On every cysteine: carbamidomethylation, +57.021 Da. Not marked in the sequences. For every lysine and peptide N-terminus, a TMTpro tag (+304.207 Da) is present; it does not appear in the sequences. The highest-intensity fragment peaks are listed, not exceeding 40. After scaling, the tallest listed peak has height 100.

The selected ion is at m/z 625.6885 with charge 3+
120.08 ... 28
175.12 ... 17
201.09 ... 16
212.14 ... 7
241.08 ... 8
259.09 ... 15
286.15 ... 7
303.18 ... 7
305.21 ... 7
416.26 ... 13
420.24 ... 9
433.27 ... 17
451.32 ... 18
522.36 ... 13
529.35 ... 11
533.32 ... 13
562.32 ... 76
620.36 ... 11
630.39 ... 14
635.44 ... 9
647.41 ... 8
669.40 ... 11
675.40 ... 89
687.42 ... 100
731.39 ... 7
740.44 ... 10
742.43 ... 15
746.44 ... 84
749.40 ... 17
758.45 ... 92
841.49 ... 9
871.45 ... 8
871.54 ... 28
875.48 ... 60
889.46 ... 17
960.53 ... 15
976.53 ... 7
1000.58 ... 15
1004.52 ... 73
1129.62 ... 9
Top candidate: QELAEELAGTILQR (almost certain, 99%)
Modifications: only the fixed ones; Formula: C75[13C]7H140N20[15N]2O27; Calculated mass: 1874.0434 Da; Source protein: Rab effector MyRIP (Myrip, Q7TNY7); Residues whose order the peaks leave open: none
Ions assigned:
120.08 ... 28 (unknown)
175.12 ... 17 (y1)
201.09 ... 16 (internal AE)
212.14 ... 7 (unknown)
241.08 ... 8 (internal EE-H2O)
259.09 ... 15 (internal EE)
286.15 ... 7 (y2-NH3)
303.18 ... 7 (y2)
305.21 ... 7 (tag ion)
416.26 ... 13 (y3)
420.24 ... 9 (unknown)
433.27 ... 17 (b1)
451.32 ... 18 (unknown)
522.36 ... 13 (unknown)
529.35 ... 11 (y4)
533.32 ... 13 (unknown)
562.32 ... 76 (b2)
620.36 ... 11 (unknown)
630.39 ... 14 (y5)
635.44 ... 9 (unknown)
647.41 ... 8 (a3)
669.40 ... 11 (y6-H2O)
675.40 ... 89 (b3)
687.42 ... 100 (y6)
731.39 ... 7 (unknown)
740.44 ... 10 (y7-H2O)
742.43 ... 15 (unknown)
746.44 ... 84 (b4)
749.40 ... 17 (unknown)
758.45 ... 92 (y7)
841.49 ... 9 (unknown)
871.45 ... 8 (unknown)
871.54 ... 28 (y8)
875.48 ... 60 (b5)
889.46 ... 17 (unknown)
960.53 ... 15 (unknown)
976.53 ... 7 (a6)
1000.58 ... 15 (y9)
1004.52 ... 73 (b6)
1129.62 ... 9 (y10)

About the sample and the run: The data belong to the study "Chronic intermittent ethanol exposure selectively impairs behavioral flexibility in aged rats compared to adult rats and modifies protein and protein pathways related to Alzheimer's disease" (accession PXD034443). The biological material was derived from Rattus norvegicus. Experimental condition: material: hippocampus; time: young adult (8 weeks old at start); tmt mix: ethanol gavage and water gavage rats; fraction: 2. Proteolysis was carried out with trypsin. Analysis was carried out on Q Exactive HF.